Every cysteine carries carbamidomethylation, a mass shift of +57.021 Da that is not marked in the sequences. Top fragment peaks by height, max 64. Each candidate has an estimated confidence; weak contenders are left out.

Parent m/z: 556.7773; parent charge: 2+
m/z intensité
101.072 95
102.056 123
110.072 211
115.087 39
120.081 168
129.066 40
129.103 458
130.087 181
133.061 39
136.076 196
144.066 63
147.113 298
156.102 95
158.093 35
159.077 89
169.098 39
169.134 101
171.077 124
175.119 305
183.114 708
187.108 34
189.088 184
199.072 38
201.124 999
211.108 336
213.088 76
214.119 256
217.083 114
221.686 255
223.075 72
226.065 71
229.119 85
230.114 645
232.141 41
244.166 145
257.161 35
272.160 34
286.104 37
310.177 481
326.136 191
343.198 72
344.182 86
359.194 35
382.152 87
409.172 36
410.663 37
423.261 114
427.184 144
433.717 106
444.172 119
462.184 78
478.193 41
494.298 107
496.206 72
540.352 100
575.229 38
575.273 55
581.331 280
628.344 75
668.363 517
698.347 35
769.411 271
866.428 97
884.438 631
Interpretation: EVDTSSAIYK 99%
Modifications: none
Precursor mass error: +0.3 ppm
Intensity explained: 58%
Bonds covered: 8 of 9
Source protein: Dual specificity protein phosphatase 12 (DUSP12, Q9UNI6)
Position in protein: 171-180
Protein's organism: Homo sapiens
Fragment annotation: a(1) (102.056) | y(1)-H2O (129.103) | y(1)-NH3 (130.087) | immonium Y (136.076) | y(1) (147.113) | internal-SA (159.077) | internal-TS-H2O (171.077) | internal-TS (189.088) | internal-DT-H2O (199.072) | a(2) (201.124) | b(2)-H2O (211.108) | internal-DT (217.083) | b(2) (229.119) | internal-SAI (272.160) | y(2) (310.177) | b(3)-H2O (326.136) | internal-SSAI (359.194) | y(3) (423.261) | b(4)-H2O (427.184) | y(8)-H2O++ (433.717) | y(4) (494.298) | y(5) (581.331) | y(6) (668.363) | y(7) (769.411) | y(8)-H2O (866.428) | y(8) (884.438)

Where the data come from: Sample species: Homo sapiens. Triton X-100/TBS protein extraction, ProteoMiner low-abundance protein enrichment, tryptic digestion, peptide fractionation; LC-MS/MS on Q Exactive HF with PRM verification. The sample: material: bladder tissue; method: LC-MS/MS, Q Exactive HF. Fragmentation was done with HCD.